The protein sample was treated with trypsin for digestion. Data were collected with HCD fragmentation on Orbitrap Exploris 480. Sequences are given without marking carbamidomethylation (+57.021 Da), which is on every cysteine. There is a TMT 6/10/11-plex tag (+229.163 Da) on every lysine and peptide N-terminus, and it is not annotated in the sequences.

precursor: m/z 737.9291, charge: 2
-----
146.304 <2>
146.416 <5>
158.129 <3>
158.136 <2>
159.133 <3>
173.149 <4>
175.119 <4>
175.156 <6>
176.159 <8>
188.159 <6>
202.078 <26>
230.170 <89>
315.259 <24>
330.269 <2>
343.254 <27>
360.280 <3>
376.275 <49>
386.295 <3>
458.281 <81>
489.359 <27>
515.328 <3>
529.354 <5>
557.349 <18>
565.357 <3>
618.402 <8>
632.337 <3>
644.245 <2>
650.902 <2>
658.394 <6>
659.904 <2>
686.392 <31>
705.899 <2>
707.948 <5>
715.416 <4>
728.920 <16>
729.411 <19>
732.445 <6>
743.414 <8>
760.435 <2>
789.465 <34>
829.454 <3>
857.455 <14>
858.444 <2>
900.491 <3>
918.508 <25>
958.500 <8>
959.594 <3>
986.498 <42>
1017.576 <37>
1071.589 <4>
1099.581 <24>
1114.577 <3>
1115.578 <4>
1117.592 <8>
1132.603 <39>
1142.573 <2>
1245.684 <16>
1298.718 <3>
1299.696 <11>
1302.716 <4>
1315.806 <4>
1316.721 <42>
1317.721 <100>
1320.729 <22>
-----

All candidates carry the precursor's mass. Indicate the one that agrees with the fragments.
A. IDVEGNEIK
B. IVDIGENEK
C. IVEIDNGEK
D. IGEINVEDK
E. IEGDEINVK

It is A, IDVEGNEIK.

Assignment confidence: almost certain, 99%
Labelled peaks:
376.275,y1 +K
489.359,y2 +I
618.402,y3 +E
732.445,y4 +N
789.465,y5 +G
918.508,y6 +E
1017.576,y7 +V
1132.603,y8 +D
343.254,b1 +I
458.281,b2 +D
557.349,b3 +V
686.392,b4 +E
743.414,b5 +G
857.455,b6 +N
986.498,b7 +E
1099.581,b8 +I
715.416,y4-NH3
900.491,y6-H2O
1115.578,y8-NH3
315.259,a1
529.354,a3
658.394,a4
958.500,a7
1071.589,a8
728.920,p-H2O++
729.411,p-NH3++
230.170,tag ion